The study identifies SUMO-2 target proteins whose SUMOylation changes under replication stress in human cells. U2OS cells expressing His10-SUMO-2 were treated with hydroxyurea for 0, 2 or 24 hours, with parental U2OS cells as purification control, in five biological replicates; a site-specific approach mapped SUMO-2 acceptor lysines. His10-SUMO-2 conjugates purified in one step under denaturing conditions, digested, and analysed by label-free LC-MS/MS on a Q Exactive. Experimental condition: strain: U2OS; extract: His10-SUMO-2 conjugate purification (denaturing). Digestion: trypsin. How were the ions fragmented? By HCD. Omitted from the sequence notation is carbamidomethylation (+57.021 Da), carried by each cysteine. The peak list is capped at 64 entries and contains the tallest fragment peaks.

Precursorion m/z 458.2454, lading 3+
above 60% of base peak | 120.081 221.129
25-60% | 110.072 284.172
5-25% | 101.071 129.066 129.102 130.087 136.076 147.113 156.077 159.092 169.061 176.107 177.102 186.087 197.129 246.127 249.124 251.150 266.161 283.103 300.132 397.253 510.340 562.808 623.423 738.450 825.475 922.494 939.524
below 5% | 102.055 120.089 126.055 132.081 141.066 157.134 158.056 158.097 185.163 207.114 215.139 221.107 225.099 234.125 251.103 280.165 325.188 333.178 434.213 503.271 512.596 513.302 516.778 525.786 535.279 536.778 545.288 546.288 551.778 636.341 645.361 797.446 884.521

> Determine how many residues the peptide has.
12 residues in total.

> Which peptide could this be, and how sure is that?
TFGQNSDLLIHK
Confidence in the match: near certain
Other contenders: none close

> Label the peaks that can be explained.
imm(Q): 101.07
imm(H): 110.07
imm(F): 120.08
y1-H2O: 129.10
y1-NH3: 130.09
y1: 147.11
internal GQ: 186.09
a2: 221.13
b2: 249.12
internal IH: 251.15
y2-H2O: 266.16
y2: 284.17
internal GQN: 300.13
y3: 397.25
y4: 510.34
y9-NH3++: 525.79
y10++: 562.81
y5: 623.42
y11++: 636.34
y6: 738.45
y7: 825.48
y8-NH3: 922.49
y8: 939.52

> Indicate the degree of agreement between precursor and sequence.
We calculate m/z 458.2455, so the error is -0.2 ppm.

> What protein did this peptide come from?
Zinc finger protein 600 (ZNF600, Q6ZNG1), residues 422 to 433; number of other genes with the same peptide: 1.

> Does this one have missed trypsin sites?
Zero missed sites.